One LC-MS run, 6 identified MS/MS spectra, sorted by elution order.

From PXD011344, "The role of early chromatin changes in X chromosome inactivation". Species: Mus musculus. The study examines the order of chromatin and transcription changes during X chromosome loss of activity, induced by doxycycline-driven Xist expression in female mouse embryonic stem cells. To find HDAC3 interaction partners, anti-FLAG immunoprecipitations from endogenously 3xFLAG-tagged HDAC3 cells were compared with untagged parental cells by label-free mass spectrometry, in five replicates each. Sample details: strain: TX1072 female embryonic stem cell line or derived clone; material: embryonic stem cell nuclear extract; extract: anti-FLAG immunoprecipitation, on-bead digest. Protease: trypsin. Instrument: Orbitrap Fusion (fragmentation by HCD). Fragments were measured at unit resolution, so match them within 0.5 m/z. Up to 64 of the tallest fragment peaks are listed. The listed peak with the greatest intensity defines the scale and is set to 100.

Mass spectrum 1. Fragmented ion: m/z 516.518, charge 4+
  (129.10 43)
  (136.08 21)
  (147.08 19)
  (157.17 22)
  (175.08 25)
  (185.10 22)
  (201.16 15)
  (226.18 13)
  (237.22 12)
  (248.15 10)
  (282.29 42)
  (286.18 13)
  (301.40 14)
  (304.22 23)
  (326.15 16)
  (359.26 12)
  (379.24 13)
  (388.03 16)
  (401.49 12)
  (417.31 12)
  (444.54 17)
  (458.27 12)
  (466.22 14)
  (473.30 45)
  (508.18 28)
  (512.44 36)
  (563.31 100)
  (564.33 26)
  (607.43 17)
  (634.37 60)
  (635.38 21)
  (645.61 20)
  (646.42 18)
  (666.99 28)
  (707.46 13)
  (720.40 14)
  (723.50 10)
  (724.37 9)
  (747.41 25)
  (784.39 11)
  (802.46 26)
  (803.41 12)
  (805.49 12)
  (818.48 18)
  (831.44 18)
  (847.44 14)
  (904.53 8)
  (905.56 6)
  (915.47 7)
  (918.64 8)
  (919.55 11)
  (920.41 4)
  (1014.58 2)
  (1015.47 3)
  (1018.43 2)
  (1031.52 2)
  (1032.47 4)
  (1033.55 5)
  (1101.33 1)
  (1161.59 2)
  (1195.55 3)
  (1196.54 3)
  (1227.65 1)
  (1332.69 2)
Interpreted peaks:
147.08: y1
248.15: y2
473.30: y4
237.22: y4²⁺
379.24: y6²⁺
904.53: y7
1032.47: y8
1195.55: y9
1332.69: y10
666.99: y10²⁺
723.50: y11²⁺
918.64: y14²⁺
1031.52: b8
563.31: b13³⁺
129.10: y1-H2O
359.26: y3-NH3
1015.47: y8-NH3
512.44: prec-H2O⁴⁺
136.08: immonium Y
905.56: y7 13C
ID: KVENFIHYQFFHPQTK
Assignment confidence: high

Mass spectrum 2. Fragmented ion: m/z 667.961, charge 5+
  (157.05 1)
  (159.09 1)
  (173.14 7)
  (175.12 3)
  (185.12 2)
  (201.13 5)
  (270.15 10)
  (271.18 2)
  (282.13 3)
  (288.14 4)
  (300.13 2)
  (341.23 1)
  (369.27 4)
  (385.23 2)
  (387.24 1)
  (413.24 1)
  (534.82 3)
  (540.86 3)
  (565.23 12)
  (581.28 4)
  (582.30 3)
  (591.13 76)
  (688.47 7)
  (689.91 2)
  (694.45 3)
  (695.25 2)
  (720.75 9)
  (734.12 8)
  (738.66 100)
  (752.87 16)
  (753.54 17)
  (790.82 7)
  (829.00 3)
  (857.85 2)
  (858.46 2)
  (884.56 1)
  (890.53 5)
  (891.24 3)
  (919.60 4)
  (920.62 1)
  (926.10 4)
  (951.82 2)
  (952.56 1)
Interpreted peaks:
175.12: y1
720.75: y19³⁺
752.87: y20³⁺
201.13: b2
288.14: b3
387.24: b4
581.28: b6
270.15: b3-H2O
369.27: b4-H2O
173.14: a2
ID: SISVPPSPSDIPPPGPPRPFPPRRPHTPAER
Assignment confidence: fairly high

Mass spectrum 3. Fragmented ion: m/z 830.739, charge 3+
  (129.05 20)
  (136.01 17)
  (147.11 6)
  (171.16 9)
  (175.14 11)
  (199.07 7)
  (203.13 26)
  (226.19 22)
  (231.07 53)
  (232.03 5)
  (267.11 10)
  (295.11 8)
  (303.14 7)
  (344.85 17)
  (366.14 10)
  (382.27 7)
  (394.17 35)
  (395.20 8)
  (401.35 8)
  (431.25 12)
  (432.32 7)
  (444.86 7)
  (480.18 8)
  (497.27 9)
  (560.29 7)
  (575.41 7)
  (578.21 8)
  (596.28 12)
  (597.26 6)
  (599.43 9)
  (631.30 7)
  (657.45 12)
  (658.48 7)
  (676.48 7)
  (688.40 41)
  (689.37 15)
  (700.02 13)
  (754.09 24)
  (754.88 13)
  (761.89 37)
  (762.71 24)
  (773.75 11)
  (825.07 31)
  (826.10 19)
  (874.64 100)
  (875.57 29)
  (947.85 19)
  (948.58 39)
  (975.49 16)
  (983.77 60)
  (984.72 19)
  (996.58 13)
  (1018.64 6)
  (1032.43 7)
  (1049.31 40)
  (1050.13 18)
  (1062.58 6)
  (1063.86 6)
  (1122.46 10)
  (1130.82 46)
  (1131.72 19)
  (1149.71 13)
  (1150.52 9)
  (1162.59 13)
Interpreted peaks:
175.14: y1
303.14: y2
431.25: y3
560.29: y4
631.30: y5
688.40: y6
344.85: y6²⁺
401.35: y7²⁺
444.86: y8²⁺
975.49: y9
1062.58: y10
575.41: y11²⁺
761.89: y14²⁺
874.64: y16²⁺
947.85: y17²⁺
983.77: y18²⁺
1049.31: y19²⁺
700.02: y19³⁺
1130.82: y20²⁺
231.07: b2
394.17: b3
596.28: b5
578.21: b5-H2O
203.13: a2
366.14: a3
497.27: a4
1149.71: y11 or b21-H2O²⁺
825.07: prec-H2O³⁺
136.01: immonium Y
395.20: b3 13C
597.26: b5 13C
689.37: y6 13C
ID: TEYMAFPKPFESSSSLGAEKQR
Assignment confidence: high

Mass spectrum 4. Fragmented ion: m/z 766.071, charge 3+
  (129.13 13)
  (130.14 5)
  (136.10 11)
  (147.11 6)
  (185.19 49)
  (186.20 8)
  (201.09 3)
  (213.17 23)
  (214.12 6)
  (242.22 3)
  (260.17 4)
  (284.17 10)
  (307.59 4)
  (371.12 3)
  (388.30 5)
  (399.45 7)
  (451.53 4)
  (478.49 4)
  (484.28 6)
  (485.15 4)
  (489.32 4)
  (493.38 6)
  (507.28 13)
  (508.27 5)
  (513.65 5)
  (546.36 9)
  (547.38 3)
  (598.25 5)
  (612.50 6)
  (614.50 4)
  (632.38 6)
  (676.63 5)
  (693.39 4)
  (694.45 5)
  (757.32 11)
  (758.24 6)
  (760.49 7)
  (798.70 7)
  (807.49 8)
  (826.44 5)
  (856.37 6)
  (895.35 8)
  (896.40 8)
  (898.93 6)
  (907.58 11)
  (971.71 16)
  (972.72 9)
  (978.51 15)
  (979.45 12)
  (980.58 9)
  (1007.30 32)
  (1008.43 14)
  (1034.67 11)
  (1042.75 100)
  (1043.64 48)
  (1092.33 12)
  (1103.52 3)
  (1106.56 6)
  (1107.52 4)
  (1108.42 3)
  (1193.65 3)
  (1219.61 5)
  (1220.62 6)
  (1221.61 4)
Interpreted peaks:
147.11: y1
260.17: y2
388.30: y4
489.32: y5
546.36: y6
693.39: y7
807.49: y8
978.51: y10
971.71: y18²⁺
1007.30: y19²⁺
1042.75: y20²⁺
1092.33: y21²⁺
213.17: b2
284.17: b3
484.28: b5
1219.61: b11
129.13: y1-H2O
242.22: y2-H2O
185.19: a2
136.10: immonium Y
547.38: y6 13C
ID: IVAAETDRLSYVGNNFGTGALK
Assignment confidence: high

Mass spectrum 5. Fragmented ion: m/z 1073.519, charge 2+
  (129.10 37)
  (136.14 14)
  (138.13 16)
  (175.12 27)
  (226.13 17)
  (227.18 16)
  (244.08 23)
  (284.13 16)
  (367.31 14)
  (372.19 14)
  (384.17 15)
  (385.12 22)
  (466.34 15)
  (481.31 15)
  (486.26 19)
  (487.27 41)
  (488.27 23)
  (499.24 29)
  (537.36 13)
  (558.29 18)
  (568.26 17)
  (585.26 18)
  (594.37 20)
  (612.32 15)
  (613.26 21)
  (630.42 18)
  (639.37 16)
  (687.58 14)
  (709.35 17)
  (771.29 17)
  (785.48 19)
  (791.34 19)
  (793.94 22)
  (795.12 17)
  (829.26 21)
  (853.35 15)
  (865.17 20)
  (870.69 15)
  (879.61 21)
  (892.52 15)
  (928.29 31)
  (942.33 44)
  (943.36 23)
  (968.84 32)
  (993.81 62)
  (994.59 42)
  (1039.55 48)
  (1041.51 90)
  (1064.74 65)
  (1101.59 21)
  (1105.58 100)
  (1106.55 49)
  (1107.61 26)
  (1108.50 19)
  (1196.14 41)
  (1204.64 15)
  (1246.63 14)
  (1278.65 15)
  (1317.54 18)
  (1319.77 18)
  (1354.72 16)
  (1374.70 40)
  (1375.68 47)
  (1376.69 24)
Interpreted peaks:
594.37: y5
709.35: y6
1105.58: y9
1204.64: y10
1317.54: y11
928.29: y16²⁺
486.26: b4
585.26: b5
829.26: b7
942.33: b8
1041.51: b9
129.10: y1-H2O
568.26: b5-NH3
1064.74: prec-H2O²⁺
943.36: b8 13C
1106.55: y9 13C
ID: YQGHVEDLVPWIDECKSK
Assignment confidence: high

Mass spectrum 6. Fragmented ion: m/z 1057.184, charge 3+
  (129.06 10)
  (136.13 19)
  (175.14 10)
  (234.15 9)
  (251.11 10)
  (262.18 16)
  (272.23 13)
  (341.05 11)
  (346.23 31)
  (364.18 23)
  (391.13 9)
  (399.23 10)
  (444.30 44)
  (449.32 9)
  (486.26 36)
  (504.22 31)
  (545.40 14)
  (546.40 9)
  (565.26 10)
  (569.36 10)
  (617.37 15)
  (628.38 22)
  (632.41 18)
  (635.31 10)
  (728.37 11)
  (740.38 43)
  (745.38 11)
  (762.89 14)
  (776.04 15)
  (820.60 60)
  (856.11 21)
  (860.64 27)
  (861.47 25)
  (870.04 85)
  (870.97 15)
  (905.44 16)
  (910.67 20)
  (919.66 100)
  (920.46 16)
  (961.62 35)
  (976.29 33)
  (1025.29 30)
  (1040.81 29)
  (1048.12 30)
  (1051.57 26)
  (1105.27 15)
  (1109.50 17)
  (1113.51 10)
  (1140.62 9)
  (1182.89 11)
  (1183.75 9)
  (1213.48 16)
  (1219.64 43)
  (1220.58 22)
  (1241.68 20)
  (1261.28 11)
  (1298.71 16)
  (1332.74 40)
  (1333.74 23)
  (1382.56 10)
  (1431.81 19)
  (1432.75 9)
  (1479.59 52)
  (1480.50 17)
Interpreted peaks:
234.15: y2
444.30: y4
545.40: y5
632.41: y6
745.38: y7
860.64: y8
961.62: y9
1219.64: y11
1332.74: y12
1431.81: y13
569.36: b5
1113.51: b11
1241.68: b12
1298.71: b13
762.89: b15²⁺
820.60: b16²⁺
870.04: b17²⁺
919.66: b18²⁺
976.29: b19²⁺
1040.81: b20²⁺
1105.27: b21²⁺
910.67: b18-H2O²⁺
1051.57: prec-H2O³⁺
1220.58: y11 13C
1333.74: y12 13C
1432.75: y13 13C
ID: SKTHDGLSEASQGPEDVVIEETDLSTPLSK
Assignment confidence: high